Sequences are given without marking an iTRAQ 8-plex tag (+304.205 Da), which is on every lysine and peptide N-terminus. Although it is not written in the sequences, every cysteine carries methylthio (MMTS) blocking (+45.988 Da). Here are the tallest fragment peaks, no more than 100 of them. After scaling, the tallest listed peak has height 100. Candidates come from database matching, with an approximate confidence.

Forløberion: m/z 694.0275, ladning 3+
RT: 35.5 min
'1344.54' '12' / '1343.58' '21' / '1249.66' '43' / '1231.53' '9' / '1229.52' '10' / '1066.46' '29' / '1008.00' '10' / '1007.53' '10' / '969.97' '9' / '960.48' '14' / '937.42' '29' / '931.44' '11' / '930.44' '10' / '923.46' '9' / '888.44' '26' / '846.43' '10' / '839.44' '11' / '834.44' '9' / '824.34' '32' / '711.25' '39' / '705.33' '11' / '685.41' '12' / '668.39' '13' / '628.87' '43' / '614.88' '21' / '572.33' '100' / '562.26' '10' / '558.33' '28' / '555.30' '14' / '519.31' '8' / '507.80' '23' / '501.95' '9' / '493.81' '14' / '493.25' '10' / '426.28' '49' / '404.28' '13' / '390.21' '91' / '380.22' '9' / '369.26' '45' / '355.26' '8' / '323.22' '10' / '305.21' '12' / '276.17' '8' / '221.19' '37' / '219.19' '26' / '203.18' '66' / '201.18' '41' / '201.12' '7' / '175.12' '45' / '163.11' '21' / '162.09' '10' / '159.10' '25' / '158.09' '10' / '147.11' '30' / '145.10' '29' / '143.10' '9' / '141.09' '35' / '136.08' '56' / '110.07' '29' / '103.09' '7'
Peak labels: y1 175.12 | y2 276.17 | y3 390.21 | y5 562.26 | y6 711.25 | y7 824.34 | y8 937.42 | y9 1066.46 | y10 1229.52 | y11 1343.58 | b1^2 369.26 | b2^2 426.28 | b3^2 507.80 | b4^2 572.33 | b5^2 628.87 | b6^2 685.41 | y1-NH3 158.09 | Y immonium 136.08
Putative peptide: KNYELLCGDNTR
Estimated confidence: 0.99
PTMs: only the fixed ones | Molecular formula: C74[13C]14H146N24[15N]2O27S2 | Theoretical neutral mass: 2079.0703 Da | Protein match: Serotransferrin (TF, Q29443) | Location: 244-255 | Species: Bos taurus | Stretches of unproven order: G8-D9

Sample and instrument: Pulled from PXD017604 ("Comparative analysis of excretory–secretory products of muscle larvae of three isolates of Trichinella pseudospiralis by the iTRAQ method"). Sample origin: Trichinella pseudospiralis. Sample conditions: material: excretory-secretory products of muscle larvae; time: muscle larva stage; isolates mixed: USA, Australia, Russia (2 channels each). Protease for the digest: trypsin. Mass spectrometer used: Q Exactive.